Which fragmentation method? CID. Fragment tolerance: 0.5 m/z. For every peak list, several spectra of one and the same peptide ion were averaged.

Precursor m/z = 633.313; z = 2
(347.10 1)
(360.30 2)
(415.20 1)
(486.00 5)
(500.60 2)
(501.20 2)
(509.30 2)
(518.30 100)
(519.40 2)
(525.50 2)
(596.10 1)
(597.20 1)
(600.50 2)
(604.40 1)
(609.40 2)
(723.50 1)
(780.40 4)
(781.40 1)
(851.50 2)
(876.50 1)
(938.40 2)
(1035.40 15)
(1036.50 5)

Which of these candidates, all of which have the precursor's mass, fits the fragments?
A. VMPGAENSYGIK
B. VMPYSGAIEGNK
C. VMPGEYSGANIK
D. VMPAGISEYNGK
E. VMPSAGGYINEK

The answer is VMPSAGGYINEK, option E. Compare the matched b and y ions: 3 for A, 3 for B, 3 for C, 3 for D and 10 for E.

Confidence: 99%
Ions assigned: {"y7": 780.40, "y10": 1035.40, "y10²⁺": 518.30, "b5": 486.00, "y10-H2O²⁺": 509.30, "y7 iso1": 781.40, "y10 iso1": 1036.50}